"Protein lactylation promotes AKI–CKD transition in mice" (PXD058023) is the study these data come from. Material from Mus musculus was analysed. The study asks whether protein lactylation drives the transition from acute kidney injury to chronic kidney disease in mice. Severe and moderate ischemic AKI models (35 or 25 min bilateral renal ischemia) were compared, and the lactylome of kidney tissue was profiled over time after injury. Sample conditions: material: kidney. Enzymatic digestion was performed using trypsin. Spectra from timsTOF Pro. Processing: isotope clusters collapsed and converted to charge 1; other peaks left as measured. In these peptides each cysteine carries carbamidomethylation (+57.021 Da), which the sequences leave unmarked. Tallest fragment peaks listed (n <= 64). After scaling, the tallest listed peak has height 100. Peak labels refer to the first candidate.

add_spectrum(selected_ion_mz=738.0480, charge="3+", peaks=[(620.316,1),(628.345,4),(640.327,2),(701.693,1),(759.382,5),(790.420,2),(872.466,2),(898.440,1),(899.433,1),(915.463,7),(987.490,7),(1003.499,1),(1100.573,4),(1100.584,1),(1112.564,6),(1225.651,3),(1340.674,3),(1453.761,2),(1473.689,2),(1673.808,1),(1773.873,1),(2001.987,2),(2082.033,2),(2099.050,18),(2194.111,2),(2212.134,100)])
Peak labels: y6 628.345, y7 759.382, y8 872.466, y9 987.490, y10 1100.573, y15 1773.873, y17 2001.987, y18 2099.050, b8 898.440, b9 1112.564, b10 1225.651, b11 1340.674, b12 1453.761, y18-NH3 2082.033, parent 2212.134
Peptide call: IPLDVNDMK[hydroxyisobutyryl]IDLMSISGHK
Reliability: 75%